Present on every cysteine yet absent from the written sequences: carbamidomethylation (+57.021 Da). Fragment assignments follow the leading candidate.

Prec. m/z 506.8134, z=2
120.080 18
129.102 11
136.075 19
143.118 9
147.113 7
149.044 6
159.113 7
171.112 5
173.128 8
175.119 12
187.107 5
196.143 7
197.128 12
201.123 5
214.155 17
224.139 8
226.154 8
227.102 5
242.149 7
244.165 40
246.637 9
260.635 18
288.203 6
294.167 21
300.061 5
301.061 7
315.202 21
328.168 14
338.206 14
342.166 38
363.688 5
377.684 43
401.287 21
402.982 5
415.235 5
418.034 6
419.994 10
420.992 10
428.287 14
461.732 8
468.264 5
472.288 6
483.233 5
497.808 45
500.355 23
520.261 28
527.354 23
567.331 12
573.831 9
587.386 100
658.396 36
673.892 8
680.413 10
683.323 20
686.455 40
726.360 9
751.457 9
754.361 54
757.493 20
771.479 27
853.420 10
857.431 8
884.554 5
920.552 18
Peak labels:
ion	m/z
y1 +K	147.113
y2 +P	244.165
y3 +A	315.202
y4 +I	428.287
y5 +V	527.354
y6 +M	658.396
y7 +I	771.479
y8 +L	884.554
b2 +QL	242.149
y1-H2O	129.102
y2-H2O	226.154
b2-H2O	224.139
b3-NH3	338.206
b4-H2O	468.264
b5-H2O	567.331
b6-H2O	680.413
b7-H2O	751.457
a2	214.155
prec-H2O²⁺	497.808
internal-MVIA	415.235
Call: QLIMVIAPK
Confidence in the match: very strong
Modified residues: none; Monoisotopic mass: 1011.6151 Da; Error: -2.8 ppm; Explained intensity: 32%; Bond coverage: 8 of 8; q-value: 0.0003; Observed mass: 1011.612 Da; Order taken from the database: none

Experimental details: The digestion used trypsin. Tandem mass spectra were obtained on LTQ Orbitrap Elite by means of HCD fragmentation.